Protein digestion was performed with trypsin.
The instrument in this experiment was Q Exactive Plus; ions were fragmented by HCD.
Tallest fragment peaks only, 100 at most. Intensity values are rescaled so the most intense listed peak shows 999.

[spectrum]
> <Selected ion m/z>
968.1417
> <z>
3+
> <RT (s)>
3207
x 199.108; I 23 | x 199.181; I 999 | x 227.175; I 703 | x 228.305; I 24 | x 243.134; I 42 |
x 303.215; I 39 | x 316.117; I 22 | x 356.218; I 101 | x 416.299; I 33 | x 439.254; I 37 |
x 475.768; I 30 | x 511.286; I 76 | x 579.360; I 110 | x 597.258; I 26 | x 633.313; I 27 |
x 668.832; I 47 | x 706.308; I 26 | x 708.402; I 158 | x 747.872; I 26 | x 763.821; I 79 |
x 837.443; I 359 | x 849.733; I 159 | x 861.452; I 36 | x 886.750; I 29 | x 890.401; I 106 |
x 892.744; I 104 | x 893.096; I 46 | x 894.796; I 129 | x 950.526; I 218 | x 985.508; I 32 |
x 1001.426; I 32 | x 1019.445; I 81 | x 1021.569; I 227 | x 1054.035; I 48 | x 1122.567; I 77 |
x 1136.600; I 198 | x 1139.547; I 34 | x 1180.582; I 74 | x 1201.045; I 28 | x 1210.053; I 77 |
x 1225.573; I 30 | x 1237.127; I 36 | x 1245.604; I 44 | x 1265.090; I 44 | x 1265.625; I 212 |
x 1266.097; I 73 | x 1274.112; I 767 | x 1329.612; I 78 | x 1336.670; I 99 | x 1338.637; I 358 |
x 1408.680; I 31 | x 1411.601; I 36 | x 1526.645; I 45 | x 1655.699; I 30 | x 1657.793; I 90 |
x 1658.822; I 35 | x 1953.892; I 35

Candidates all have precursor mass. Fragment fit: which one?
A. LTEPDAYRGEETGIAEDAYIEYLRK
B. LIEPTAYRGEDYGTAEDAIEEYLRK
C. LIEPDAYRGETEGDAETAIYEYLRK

The peptide is LIEPTAYRGEDYGTAEDAIEEYLRK (B). For the b and y ions, the match counts are 4 for A, 24 for B and 11 for C.

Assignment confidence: secure
Ions assigned:
303.215  y2
416.299  y3
579.360  y4
708.402  y5
837.443  y6
950.526  y7
475.768  y7^2+
1021.569  y8
511.286  y8^2+
1136.600  y9
1265.625  y10
633.313  y10^2+
1336.670  y11
668.832  y11^2+
747.872  y13^2+
1657.793  y14
1139.547  y19^2+
1225.573  y21^2+
1274.112  y22^2+
849.733  y22^3+
1338.637  y23^2+
227.175  b2
356.218  b3
1245.604  b11
1408.680  b12
1265.090  y22-H2O^2+
1329.612  y23-H2O^2+
199.181  a2
199.108  internal PT
243.134  internal IE